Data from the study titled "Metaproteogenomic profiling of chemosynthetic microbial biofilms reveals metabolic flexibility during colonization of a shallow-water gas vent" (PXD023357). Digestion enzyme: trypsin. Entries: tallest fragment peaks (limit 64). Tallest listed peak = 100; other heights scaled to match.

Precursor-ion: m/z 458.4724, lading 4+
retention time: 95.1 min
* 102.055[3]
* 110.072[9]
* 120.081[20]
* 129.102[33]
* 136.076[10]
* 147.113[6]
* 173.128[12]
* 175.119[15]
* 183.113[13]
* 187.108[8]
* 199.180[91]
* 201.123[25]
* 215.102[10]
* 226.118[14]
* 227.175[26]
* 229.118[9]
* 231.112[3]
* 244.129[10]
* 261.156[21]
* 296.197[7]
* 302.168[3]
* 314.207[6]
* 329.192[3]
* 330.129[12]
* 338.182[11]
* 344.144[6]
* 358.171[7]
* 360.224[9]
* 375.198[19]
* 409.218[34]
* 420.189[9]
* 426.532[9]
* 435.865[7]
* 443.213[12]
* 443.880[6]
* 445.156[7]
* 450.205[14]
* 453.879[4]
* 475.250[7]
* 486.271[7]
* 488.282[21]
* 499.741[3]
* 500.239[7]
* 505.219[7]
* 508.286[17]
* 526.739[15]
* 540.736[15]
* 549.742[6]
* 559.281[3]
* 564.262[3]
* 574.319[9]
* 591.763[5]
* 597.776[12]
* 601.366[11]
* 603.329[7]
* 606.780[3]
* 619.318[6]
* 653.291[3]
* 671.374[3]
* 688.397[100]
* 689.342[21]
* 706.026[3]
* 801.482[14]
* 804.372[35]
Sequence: no reliable match